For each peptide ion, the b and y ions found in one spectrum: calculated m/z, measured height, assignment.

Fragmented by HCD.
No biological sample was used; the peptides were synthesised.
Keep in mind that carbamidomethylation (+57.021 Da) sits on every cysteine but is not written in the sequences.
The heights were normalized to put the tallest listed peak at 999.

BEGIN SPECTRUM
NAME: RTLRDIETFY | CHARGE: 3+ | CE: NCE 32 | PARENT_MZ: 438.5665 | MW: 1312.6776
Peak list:
182.08 <999> [y1]
493.27 <976> [b8(2+)]
442.75 <822> [b7(2+)]
321.69 <459> [b5(2+)]
566.81 <374> [b9(2+)]
378.23 <74> [b6(2+)]
329.15 <46> [y2]
264.17 <31> [b4(2+)]
985.54 <28> [b8]
371.24 <24> [b3]
258.16 <14> [b2]
END SPECTRUM

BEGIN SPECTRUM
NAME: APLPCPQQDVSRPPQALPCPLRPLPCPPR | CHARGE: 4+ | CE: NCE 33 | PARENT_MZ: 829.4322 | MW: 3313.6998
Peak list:
926.15 <999> [y24(3+)]
1011.85 <907> [y26(3+)]
169.10 <516> [b2]
979.50 <155> [y25(3+)]
282.18 <148> [b3]
851.12 <134> [y22(3+)]
983.53 <134> [y17(2+)]
1049.54 <129> [y27(3+)]
770.09 <127> [y20(3+)]
808.43 <116> [y21(3+)]
730.39 <82> [y12(2+)]
836.44 <72> [y7]
897.14 <69> [b24(3+)]
893.80 <54> [y23(3+)]
539.26 <53> [b5]
656.02 <50> [y17(3+)]
175.12 <43> [y1]
737.07 <40> [y19(3+)]
379.23 <29> [b4]
675.34 <21> [b12(2+)]
886.48 <21> [y15(2+)]
369.22 <20> [y3]
626.31 <16> [y5]
601.84 <15> [y10(2+)]
786.93 <15> [y13(2+)]
272.17 <13> [y2]
822.45 <12> [y14(2+)]
487.26 <11> [y12(3+)]
496.78 <9> [y8(2+)]
END SPECTRUM

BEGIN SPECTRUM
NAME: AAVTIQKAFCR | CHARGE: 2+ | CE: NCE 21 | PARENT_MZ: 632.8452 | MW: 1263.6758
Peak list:
809.41 <999> [y6]
553.26 <958> [y4]
681.35 <830> [y5]
512.27 <719> [y8(2+)]
922.49 <637> [y7]
1023.54 <332> [y8]
561.81 <307> [y9(2+)]
343.20 <193> [b4]
175.12 <188> [y1]
END SPECTRUM

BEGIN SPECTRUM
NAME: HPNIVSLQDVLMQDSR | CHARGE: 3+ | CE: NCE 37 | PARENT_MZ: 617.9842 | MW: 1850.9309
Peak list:
262.15 <999> [y2]
636.28 <694> [y5]
749.36 <679> [y6]
175.12 <577> [y1]
963.46 <297> [y8]
1004.52 <275> [b9]
235.12 <242> [b2]
505.24 <235> [y4]
761.43 <216> [b7]
648.35 <208> [b6]
848.43 <198> [y7]
462.25 <165> [b4]
561.31 <158> [b5]
END SPECTRUM